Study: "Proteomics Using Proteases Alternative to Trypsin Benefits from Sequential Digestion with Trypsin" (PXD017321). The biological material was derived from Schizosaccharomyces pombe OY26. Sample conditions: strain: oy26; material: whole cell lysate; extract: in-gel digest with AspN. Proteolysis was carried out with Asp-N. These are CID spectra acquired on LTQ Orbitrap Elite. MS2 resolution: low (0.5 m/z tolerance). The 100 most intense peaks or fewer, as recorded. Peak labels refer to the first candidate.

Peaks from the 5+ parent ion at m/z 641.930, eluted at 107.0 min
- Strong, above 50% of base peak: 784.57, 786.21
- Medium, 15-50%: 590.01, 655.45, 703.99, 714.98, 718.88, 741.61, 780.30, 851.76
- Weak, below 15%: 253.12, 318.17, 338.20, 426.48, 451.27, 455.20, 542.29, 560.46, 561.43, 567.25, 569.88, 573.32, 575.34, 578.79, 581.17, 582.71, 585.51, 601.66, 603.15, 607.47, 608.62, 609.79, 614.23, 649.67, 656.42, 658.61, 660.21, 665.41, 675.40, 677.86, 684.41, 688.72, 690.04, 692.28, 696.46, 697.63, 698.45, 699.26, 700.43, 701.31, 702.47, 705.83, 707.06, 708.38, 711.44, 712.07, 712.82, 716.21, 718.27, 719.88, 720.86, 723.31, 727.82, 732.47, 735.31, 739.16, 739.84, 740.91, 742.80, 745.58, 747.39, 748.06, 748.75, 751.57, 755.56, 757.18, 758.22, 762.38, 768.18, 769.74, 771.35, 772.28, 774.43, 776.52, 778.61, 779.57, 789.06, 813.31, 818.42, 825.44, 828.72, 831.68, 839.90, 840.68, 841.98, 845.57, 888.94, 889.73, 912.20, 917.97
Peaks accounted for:
- 318.17: y2
- 455.20: y3
- 542.29: y4
- 655.45: y5
- 839.90: y13^2+
- 253.12: b2
- 601.66: b10^2+
- 786.21: b19^3+
- 714.98: b12^2+ or y11^2+
- 889.73: y14^2+ or b15^2+
- 656.42: y5 isotope
Call: DHYLGKEMVQNLVHLRFC(cam)NPVISHLW
Match confidence: almost certain
Close rivals: none
Modifications: carbamidomethylation on C18
Chemical formula: C146H221N41O37S2
Cleavages seen: 8 of 25
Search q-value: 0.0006
Observed mass: 3204.614 Da
Order not fixed by the main ion series: D1-H2, Y3-Q10, N11-V13, H14-N19, P20-V21, L25-W26